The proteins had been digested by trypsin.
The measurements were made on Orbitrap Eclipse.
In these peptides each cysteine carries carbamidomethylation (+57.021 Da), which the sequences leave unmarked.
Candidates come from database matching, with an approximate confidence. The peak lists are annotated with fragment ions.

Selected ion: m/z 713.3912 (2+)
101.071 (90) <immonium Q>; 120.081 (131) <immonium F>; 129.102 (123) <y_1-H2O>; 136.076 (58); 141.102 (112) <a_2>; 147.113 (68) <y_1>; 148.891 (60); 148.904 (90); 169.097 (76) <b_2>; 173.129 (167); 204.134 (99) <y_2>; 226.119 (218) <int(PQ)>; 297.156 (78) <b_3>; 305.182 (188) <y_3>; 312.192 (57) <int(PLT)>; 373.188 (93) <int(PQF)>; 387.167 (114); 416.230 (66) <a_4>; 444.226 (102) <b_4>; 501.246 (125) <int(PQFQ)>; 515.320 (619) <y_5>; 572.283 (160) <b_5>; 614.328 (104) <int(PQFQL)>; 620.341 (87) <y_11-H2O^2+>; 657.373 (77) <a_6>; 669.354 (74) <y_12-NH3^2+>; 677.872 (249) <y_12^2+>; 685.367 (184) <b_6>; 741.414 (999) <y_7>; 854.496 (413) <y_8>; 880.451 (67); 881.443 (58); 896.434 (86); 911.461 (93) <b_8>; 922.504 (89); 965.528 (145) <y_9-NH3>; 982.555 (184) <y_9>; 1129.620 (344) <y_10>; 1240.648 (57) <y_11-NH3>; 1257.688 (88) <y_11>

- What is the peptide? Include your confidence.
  {"APQFQLPEPLTGK": "99%"}

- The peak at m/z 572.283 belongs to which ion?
  The ion b_5 accounts for m/z 572.283: the first 5 residues (APQFQ), charge 1+.

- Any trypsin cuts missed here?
  The peptide contains none.

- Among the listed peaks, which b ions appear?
  b2, b3, b4, b5, b6 and b8.

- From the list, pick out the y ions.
  y1, y2, y3, y5, y7, y8, y9, y10, y11 and y12.